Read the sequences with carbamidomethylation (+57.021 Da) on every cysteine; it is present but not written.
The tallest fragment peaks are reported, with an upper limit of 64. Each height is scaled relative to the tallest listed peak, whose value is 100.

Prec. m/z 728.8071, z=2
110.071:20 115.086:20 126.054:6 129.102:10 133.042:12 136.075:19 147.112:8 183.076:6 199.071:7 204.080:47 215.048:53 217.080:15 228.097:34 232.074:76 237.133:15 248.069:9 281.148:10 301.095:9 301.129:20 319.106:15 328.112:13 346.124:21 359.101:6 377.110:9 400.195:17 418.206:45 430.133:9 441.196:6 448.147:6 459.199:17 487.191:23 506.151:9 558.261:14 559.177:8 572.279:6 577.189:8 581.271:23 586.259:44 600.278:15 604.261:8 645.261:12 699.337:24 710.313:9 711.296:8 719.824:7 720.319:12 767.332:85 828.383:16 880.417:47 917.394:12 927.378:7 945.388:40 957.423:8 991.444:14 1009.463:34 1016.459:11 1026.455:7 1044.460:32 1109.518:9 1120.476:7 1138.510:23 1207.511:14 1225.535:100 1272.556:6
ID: ACSEELGEYHVY (99%)
Modified residues: only the fixed ones | Monoisotopic mass: 1455.5976 Da | Explained intensity: 64% | Bonds covered: 9 of 11 | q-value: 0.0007 | From protein: Pancreatic secretory granule membrane major glycoprotein GP2 (Gp2, Q9D733) | Position in protein: 150-161 | Neutral mass: 1455.600 Da | Termini: one end was not made by the enzyme
Fragment ions: 1225.535 [y10], 767.332 [y6], 232.074 [b2], 204.080 [a2], 880.417 [y7], 418.206 [y3], 1009.463 [y8], 487.191 [int(GEYH)], 581.271 [y4], 1138.510 [y9], 346.124 [int(SEE)], 301.129 [int(YH)], 110.071 [imm(H)], 136.075 [imm(Y)], 400.195 [y3-H2O], 237.133 [int(HV)], 319.106 [b3], 217.080 [int(SE)], 991.444 [y8-H2O], 1207.511 [y10-H2O], 328.112 [int(SEE-H2O)], 133.042 [imm(C(cam))], 281.148 [y2], 506.151 [int(CSEE)], 430.133 [b4-H2O], 248.069 [int(CS)], 377.110 [int(CSE)], 301.095 [b3-H2O], 710.313 [y5], 559.177 [b5-H2O], 577.189 [b5], 604.261 [y10-H2O^2], 199.071 [int(SE-H2O)], 359.101 [int(CSE-H2O)], 448.147 [b4]

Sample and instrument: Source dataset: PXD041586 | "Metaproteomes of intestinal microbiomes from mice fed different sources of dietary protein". Sample conditions: strain: C57BL/6J; material: feces; treatment: 20% casein protein diet. The protease used was trypsin. Acquired on Q Exactive HF with HCD.